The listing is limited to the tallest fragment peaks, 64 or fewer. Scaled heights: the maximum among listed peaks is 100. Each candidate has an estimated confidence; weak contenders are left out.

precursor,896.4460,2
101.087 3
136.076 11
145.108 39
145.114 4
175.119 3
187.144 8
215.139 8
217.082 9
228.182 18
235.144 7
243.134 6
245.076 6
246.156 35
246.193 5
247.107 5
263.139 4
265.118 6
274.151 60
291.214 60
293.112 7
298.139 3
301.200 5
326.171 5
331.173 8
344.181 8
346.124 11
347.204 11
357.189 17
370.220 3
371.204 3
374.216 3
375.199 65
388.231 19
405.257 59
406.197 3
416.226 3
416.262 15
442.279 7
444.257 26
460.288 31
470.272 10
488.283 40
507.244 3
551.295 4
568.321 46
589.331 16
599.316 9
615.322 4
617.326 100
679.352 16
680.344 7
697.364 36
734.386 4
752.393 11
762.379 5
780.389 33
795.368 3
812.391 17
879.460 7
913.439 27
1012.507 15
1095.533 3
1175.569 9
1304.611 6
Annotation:
y1 +K(itraq4) 291.214
y2 +N 405.257
y3 +Y 568.321
y4 +E 697.364
y5 +D 812.391
y6 +T 913.439
y7 +V 1012.507
y8 +Y 1175.569
y9 +E 1304.611
b1 +(itraq4)-E 274.151
b2 +T 375.199
b3 +L 488.283
b4 +E 617.326
b5 +Y 780.389
b6 +V 879.460
b8 +TD 1095.533
y2-NH3 388.231
y3-NH3 551.295
y4-H2O 679.352
y5-NH3 795.368
b2-H2O 357.189
b3-H2O 470.272
b4-H2O 599.316
b5-H2O 762.379
a1 246.156
a2 347.204
a3 460.288
a4 589.331
a5 752.393
internal TL-CO 187.144
internal TL 215.139
internal TD 217.082
internal YV-CO 235.144
internal LE 243.134
internal DE 245.076
internal YV 263.139
internal EY-CO 265.118
internal EY 293.112
internal TLE-H2O 326.171
internal TLE 344.181
internal TDE 346.124
internal LEY 406.197
internal TLEY 507.244
Y immonium 136.076
cleaved tag 145.108
Putative peptide: (itraq4)-ETLEYVTDEYNK(itraq4)
Confidence: very strong, 99%
Mods: an iTRAQ 4-plex tag on the N-terminus and an iTRAQ 4-plex tag on K12 | Formula: C74[13C]6H122N16[15N]2O28 | Precursor error: -2.4 ppm | Intensity explained: 88% | Precursor neutral mass: 1790.877 Da

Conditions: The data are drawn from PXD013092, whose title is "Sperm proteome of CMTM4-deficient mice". Taxonomy: Mus musculus. Conditions of this sample: material: sperm; itraq mix: Cmtm4 knockout and wild type. Digestion protease: trypsin. Acquisition was done on Q Exactive.